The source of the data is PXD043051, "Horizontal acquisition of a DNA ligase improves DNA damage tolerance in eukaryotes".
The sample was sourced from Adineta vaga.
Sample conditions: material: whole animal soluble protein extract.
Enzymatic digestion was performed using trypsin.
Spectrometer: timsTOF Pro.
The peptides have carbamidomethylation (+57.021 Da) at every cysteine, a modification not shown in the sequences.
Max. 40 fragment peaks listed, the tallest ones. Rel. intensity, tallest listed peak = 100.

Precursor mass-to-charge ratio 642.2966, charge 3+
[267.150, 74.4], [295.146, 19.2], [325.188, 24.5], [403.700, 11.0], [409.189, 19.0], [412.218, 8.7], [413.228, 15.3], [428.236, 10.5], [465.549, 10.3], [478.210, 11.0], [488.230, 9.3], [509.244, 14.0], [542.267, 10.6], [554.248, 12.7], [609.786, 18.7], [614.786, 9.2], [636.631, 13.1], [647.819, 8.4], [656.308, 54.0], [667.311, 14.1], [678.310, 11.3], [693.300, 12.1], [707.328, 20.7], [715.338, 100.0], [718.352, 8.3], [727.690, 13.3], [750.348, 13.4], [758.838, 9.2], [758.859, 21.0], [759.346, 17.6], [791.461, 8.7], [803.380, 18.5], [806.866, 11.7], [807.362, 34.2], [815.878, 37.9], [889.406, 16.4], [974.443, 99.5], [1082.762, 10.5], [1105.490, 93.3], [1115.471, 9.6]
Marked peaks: y3 = 413.228, y4 = 542.267, y5 = 656.308, y6 = 803.380, y8 = 974.443, y9 = 1105.490, y10++ = 609.786, y12++ = 715.338, y13++ = 758.859, y14++ = 815.878, y15++ = 889.406, b2 = 295.146, b3 = 409.189, b6 = 707.328, y13-NH3++ = 750.348, y14-H2O++ = 806.866, y14-NH3++ = 807.362, b4-H2O = 478.210, a2 = 267.150, p-NH3+++ = 636.631, internal-PNI = 325.188, internal-SPNI = 412.218
Best hit: FFNSPNIMGNFNEHTR
Probability: 0.99
Chemical formula: C85H121N25O25S | Share of listed intensity explained: 79% | Cleavages seen: 11 of 15 | Source protein: MAP kinase-activating death domain protein (BJG266_LOCUS6819, A0A815HA34) | Residues the ladder does not order: P5-N6, G9-N10, H14-R16